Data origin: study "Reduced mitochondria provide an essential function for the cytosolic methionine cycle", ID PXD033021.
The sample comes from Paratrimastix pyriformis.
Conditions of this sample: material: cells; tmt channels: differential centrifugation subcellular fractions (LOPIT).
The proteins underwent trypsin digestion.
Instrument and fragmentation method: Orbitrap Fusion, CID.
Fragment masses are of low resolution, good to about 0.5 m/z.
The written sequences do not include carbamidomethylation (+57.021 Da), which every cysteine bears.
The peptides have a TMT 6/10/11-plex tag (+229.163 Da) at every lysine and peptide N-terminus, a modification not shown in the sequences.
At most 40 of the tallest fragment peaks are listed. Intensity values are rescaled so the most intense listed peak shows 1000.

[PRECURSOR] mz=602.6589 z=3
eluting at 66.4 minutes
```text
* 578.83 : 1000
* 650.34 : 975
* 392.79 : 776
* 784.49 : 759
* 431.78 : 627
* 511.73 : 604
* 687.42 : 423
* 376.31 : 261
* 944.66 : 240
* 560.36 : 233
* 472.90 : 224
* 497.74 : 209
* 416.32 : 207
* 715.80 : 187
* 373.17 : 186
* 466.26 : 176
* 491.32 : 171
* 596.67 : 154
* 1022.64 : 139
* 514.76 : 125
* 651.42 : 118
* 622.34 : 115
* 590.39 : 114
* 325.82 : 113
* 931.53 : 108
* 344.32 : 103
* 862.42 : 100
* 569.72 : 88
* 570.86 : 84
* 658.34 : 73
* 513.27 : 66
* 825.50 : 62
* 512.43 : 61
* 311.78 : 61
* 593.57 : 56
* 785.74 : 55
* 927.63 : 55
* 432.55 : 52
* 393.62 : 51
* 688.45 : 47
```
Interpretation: SVPHPDCPPVDK (secure, 99%)
Mods: only the fixed ones
Calculated monoisotopic mass: 1804.9548 Da
Precursor mass error: +0.1 ppm
Backbone bonds with an ion: 9 of 11
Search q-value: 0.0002
Source protein: START domain-containing protein (PAPYR_6542, A0ABQ8UKN4)
Protein positions: 125-136
Neutral mass: 1804.955 Da
Order not shown by the fragments: S1-V2, P5-D6
Matched peaks: 325.82 b4(2+), 344.32 y4(2+), 376.31 y1, 392.79 y5(2+), 416.32 b2, 431.78 b6(2+), 472.90 y6(2+), 491.32 y2, 511.73 b7(2+), 513.27 b3, 560.36 b8(2+), 578.83 y8(2+), 590.39 y3, 596.67 parent-18(3+), 650.34 b4, 651.42 b4 13C, 658.34 b10(2+), 687.42 y4, 688.45 y4 13C, 715.80 b11(2+), 784.49 y5, 862.42 b6, 944.66 y6, 1022.64 b7